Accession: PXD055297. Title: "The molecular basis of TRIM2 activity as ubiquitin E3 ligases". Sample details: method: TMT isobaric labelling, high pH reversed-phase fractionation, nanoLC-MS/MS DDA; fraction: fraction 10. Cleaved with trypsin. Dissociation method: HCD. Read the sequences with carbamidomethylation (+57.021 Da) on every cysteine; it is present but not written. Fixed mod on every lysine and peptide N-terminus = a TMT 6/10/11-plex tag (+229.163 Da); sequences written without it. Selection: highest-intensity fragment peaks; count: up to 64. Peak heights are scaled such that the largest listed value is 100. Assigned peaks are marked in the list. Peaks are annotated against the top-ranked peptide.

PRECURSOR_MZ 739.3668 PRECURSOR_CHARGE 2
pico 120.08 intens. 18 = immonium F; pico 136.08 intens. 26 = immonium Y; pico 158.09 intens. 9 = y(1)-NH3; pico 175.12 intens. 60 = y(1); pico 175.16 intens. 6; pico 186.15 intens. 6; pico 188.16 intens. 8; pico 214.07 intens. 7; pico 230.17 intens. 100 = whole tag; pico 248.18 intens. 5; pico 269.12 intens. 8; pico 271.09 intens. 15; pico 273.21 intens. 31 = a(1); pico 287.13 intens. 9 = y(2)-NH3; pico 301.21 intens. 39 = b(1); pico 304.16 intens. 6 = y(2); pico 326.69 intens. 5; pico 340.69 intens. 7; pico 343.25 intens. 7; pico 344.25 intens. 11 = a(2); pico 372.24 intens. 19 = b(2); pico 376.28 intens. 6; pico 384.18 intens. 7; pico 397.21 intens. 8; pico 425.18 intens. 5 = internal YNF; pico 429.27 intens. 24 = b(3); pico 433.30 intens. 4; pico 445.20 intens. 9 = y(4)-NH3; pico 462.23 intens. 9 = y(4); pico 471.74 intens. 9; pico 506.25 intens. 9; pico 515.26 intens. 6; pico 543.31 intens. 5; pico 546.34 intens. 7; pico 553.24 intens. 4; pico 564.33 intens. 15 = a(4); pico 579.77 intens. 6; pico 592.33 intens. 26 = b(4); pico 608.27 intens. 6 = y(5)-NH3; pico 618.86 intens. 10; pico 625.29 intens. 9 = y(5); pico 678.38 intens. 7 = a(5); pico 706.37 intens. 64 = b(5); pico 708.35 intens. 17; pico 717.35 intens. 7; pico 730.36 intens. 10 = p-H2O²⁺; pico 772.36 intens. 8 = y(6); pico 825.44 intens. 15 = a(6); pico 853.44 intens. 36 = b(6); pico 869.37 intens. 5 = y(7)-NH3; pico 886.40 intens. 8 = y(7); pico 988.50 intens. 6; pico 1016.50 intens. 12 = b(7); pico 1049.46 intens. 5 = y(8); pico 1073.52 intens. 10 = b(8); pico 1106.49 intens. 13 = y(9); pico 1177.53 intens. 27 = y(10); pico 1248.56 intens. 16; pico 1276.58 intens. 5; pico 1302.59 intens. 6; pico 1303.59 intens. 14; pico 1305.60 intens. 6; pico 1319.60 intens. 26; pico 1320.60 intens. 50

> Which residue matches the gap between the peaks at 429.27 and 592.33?
gap=163.06; residue=tyrosine (Y); residue mass=163.06

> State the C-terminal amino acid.
It is arginine (R).

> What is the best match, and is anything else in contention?
AAGYNFYGTER
Chance of being right: 99%

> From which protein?
DNA-directed RNA polymerase I subunit RPA2 (POLR1B, Q9H9Y6, Homo sapiens), residues 968 to 978 (other genes whose proteins hold it: 1).

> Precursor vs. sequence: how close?
The m/z calculates to 739.3673, so the error is -0.7 ppm.

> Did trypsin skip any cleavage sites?
No missed cleavages.